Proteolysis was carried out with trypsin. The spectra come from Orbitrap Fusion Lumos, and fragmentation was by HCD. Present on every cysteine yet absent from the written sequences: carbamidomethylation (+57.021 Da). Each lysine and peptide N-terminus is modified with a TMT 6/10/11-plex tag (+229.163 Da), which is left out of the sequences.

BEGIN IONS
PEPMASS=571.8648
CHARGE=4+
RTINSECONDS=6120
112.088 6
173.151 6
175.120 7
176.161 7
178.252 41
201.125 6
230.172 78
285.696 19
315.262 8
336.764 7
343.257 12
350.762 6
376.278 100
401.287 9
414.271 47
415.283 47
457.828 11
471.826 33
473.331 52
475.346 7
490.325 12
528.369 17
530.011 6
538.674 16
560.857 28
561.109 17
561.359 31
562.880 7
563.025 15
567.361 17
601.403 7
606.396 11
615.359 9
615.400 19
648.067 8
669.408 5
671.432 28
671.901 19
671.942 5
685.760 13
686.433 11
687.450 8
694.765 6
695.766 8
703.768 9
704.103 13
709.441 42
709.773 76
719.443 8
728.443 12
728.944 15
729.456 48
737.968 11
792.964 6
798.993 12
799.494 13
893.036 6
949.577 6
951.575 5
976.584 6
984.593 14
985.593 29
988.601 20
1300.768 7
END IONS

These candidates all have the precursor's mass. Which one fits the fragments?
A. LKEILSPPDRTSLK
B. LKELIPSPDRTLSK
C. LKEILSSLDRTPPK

Final answer: C, LKEILSSLDRTPPK. b and y ions that find a matching peak: 11 for A, 11 for B and 19 for C.

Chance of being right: 99%
Annotation: imm(R-NH3) = 112.09, internal LS = 201.13, cleaved tag = 230.17, y3++ = 285.70, a1 = 315.26, b1 = 343.26, b2++ = 350.76, y1 = 376.28, y5++ = 414.27, b3++ = 415.28, b4++ = 471.83, y2 = 473.33, b5++ = 528.37, b10+++ = 538.67, b6-H2O++ = 562.88, p-H2O++++ = 567.36, b7-H2O++ = 606.40, y9++ = 615.36, b7++ = 615.40, y13+++ = 648.07, y4 = 671.43, y10++ = 671.90, b8++ = 671.94, y11-H2O++ = 719.44, y11++ = 728.44, y11++ isotope = 728.94, b9++ = 729.46, y12++ = 792.96, b10-NH3++ = 798.99, b10-NH3++ isotope = 799.49